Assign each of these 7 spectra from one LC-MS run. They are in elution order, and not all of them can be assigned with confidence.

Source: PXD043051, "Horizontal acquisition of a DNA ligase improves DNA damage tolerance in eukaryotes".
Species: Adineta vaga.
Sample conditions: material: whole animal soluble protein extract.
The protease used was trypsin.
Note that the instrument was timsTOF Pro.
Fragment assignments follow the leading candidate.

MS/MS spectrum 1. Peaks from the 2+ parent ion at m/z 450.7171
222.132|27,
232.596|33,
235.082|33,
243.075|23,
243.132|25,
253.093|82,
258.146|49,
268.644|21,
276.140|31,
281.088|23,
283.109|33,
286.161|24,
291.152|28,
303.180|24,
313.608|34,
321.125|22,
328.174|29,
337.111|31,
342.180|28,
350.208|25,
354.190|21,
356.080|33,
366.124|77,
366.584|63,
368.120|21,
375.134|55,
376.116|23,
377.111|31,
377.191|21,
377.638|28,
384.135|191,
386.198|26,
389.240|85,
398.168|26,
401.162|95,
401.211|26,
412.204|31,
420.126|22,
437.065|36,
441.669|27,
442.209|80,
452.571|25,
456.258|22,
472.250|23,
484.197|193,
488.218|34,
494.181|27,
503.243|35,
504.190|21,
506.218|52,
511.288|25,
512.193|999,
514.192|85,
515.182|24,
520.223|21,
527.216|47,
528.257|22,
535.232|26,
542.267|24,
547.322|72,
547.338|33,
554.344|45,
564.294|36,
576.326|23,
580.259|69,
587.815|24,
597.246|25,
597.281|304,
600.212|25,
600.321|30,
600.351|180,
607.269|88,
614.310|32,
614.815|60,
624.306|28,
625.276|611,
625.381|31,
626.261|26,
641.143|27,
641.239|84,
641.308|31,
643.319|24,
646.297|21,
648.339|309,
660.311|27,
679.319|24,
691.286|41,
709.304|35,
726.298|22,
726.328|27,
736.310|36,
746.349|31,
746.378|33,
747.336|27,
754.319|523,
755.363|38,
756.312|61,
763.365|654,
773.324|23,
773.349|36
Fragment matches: none
Matches: unknown

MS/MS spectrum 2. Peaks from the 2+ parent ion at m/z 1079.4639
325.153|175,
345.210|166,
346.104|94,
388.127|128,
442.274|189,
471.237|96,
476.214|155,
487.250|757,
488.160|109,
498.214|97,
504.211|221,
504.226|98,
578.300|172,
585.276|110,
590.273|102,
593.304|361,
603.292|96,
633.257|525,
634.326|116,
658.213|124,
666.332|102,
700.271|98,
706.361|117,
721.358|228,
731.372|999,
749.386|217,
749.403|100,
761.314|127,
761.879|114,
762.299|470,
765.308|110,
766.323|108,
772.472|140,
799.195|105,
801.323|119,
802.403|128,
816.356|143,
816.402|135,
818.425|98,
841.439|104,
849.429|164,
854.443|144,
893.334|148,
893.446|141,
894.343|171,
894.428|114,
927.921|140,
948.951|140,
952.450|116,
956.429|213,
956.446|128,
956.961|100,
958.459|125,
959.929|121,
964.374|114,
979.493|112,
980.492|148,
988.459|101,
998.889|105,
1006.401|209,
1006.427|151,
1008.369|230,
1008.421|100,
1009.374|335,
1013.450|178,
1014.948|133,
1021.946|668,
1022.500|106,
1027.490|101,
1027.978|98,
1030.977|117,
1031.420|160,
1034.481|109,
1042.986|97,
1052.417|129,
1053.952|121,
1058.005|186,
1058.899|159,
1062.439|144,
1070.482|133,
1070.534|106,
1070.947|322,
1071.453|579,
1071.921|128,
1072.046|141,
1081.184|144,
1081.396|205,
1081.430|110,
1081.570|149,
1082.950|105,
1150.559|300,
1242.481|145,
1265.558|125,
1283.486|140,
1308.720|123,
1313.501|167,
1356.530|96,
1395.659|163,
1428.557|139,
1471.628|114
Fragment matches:
- y4, 487.25
- y5, 634.33
- y6, 731.37
- y7, 802.40
- y10, 1150.56
- y11, 1265.56
- y17(2+), 1021.95
- b7, 893.33
- b8, 1008.37
- b10, 1242.48
- b11, 1356.53
- b17(2+), 1006.40
- y17-17(2+), 1013.45
- precursor-17(2+), 1070.95
- precursor-17(2+) isotope, 1071.45
Matches:
1) DM(ox)KPEEM(ox)DAYNAPFPNEK (65%)
2) DM(ox)KP(ox)EEMDAYNAPFPNEK (15%)

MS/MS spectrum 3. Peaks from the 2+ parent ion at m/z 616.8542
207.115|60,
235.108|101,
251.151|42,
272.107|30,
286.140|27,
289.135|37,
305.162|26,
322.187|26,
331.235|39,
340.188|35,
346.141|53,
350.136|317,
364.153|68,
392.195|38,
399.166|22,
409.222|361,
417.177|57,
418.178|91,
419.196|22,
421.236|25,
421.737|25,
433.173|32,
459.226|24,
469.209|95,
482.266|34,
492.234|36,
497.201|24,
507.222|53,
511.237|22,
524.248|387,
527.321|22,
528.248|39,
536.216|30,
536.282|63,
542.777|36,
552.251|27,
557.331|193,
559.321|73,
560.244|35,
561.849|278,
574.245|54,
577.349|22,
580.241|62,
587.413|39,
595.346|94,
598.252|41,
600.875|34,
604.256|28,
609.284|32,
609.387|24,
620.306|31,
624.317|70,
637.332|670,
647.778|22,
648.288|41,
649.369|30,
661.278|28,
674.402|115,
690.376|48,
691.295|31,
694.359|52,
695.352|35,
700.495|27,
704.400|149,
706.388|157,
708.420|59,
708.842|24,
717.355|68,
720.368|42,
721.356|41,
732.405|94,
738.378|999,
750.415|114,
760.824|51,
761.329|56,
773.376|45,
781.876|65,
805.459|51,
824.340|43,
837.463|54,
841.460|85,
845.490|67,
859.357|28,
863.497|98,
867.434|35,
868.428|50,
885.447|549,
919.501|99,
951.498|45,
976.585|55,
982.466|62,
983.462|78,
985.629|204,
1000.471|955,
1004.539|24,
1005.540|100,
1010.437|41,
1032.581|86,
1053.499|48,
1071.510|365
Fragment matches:
- y5, 559.32
- y6, 706.39
- y7, 805.46
- y8, 919.50
- y9, 1032.58
- b5, 527.32
- b8-18, 841.46
Matches:
1) TVLNVFGQLNK (60%)

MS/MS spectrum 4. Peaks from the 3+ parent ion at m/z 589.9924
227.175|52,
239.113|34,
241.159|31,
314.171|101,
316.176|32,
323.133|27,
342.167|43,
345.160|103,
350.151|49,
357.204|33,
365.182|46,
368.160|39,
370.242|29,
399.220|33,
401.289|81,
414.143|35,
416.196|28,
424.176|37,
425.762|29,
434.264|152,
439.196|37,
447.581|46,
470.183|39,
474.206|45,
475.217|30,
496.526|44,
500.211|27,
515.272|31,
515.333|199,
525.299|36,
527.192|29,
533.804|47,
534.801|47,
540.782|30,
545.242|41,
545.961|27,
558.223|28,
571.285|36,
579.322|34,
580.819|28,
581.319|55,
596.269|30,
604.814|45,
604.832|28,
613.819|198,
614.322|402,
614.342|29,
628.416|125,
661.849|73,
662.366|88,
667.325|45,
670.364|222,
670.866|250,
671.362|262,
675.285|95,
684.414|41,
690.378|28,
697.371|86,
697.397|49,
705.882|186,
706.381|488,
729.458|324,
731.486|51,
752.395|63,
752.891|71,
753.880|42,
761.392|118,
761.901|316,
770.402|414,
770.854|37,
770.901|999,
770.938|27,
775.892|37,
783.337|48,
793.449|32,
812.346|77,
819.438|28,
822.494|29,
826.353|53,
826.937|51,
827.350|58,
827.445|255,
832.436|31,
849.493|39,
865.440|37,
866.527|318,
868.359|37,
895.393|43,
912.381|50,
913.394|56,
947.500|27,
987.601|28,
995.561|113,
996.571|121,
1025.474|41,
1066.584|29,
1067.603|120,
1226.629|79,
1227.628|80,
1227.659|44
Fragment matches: none
Matches: unknown

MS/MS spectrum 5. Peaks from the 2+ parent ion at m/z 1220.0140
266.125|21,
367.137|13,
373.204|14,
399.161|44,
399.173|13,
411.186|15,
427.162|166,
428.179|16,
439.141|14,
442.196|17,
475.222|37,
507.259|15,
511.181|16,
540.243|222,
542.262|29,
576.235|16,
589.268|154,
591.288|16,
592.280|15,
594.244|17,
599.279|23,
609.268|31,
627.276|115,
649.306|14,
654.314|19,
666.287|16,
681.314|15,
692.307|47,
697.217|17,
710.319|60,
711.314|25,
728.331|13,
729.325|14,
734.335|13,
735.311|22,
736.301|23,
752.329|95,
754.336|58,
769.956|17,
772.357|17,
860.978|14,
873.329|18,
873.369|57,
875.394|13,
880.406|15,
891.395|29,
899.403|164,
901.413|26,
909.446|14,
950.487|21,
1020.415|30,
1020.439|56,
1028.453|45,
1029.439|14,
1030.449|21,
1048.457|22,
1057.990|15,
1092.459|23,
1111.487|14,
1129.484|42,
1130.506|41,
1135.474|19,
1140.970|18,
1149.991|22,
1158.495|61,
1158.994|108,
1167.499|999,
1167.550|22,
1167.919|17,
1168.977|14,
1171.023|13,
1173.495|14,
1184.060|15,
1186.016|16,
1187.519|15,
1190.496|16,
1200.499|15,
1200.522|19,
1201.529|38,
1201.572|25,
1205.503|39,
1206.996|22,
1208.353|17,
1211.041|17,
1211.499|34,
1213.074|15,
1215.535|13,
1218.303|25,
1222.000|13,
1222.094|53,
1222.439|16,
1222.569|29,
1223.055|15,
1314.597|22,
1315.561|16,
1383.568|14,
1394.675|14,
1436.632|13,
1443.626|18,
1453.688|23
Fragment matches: none
Matches: no peptide assigned

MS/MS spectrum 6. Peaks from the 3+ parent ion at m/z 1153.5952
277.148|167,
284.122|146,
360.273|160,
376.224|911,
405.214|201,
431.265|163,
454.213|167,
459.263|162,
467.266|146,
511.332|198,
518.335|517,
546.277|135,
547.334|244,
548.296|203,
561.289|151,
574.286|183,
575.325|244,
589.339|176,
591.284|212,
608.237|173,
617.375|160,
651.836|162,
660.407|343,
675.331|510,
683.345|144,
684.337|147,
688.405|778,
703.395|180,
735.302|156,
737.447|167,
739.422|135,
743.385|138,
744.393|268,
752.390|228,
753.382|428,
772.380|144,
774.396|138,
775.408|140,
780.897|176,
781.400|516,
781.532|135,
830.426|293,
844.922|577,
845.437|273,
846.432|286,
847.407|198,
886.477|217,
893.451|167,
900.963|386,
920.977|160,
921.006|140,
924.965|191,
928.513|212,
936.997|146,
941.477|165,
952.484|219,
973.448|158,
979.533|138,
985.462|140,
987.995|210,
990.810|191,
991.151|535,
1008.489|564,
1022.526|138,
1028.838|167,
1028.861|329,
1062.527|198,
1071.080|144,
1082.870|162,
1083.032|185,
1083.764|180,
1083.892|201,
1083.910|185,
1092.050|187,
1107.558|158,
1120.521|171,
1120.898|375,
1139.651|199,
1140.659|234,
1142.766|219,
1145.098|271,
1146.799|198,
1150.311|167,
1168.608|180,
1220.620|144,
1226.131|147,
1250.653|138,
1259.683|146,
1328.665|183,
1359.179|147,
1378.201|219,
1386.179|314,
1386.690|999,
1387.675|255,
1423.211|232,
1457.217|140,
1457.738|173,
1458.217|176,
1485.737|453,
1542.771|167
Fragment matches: none
Matches: none found
Several fragments fit a peptide of similar m/z: VLYLGAANGTTVSHVSDIVGPEGLVYAVEFSHR/3 at m/z 1153.26, with b3 376.22, y4 546.28, b7 688.41, y8 1008.49, y9 1107.56

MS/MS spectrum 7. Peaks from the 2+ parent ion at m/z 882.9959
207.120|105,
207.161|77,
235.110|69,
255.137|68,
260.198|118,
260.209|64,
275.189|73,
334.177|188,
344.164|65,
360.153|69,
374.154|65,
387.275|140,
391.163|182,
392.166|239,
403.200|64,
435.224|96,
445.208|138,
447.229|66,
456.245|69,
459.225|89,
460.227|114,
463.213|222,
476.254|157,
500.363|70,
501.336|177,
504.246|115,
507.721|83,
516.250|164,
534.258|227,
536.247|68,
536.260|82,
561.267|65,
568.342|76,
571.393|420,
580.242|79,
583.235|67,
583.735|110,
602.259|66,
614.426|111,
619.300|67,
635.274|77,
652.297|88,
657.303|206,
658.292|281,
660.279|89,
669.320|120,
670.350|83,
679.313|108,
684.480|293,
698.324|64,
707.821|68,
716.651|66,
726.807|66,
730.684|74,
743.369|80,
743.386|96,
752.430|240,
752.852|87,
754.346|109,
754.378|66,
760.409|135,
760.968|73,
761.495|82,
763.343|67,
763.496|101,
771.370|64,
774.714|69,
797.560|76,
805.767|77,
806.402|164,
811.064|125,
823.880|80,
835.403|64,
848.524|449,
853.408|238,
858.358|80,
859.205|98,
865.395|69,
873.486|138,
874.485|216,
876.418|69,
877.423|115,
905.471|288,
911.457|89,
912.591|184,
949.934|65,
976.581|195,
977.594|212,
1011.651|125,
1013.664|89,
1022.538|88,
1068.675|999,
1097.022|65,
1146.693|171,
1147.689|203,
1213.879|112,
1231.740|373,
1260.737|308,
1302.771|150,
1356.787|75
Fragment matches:
- y3, 387.28
- y4, 500.36
- y5, 571.39
- y6, 684.48
- y7, 797.56
- y8, 912.59
- b2, 235.11
- b3, 334.18
Matches:
1) SFVDSYGPDLIALLVR (85%)
Chemical formula: C82H129N19O24; Theoretical neutral mass: 1763.9458 Da; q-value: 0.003